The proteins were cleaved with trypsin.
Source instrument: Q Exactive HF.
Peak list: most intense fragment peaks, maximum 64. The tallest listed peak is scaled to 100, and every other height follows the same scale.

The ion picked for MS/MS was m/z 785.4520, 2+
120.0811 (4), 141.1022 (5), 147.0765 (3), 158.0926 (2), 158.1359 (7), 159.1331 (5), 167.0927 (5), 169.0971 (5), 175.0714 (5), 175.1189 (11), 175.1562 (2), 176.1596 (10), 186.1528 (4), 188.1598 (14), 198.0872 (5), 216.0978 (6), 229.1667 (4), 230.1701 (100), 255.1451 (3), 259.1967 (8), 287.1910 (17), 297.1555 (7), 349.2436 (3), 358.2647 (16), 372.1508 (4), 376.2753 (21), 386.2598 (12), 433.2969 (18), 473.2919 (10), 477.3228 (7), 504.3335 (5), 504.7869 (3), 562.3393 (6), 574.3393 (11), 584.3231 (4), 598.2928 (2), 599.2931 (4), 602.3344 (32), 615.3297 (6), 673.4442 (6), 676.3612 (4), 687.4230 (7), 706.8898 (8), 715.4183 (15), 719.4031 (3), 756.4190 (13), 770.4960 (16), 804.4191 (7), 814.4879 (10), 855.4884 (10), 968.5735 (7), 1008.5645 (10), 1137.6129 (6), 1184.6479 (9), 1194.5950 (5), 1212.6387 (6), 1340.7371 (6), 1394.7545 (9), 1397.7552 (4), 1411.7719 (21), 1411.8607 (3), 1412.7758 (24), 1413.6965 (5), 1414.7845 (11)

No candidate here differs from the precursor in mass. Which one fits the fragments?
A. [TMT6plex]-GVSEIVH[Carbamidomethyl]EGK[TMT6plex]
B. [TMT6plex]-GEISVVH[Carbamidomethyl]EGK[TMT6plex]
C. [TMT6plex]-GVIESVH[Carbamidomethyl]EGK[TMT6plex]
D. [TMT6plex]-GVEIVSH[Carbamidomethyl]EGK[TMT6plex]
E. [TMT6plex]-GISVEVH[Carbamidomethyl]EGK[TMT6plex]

A - [TMT6plex]-GVSEIVH[Carbamidomethyl]EGK[TMT6plex].

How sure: 90%
Peak labels: y(1) (376.2753); y(2) (433.2969); y(3) (562.3393); y(4) (756.4190); y(5) (855.4884); y(6) (968.5735); y(8) (1184.6479); b(1) (287.1910); b(2) (386.2598); b(3) (473.2919); b(4) (602.3344); b(5) (715.4183); b(6) (814.4879); b(7) (1008.5645); b(7)++ (504.7869); b(8) (1137.6129); b(4)-H2O (584.3231); a(1) (259.1967); a(2) (358.2647); a(4) (574.3393); a(5) (687.4230); tag ion (230.1701)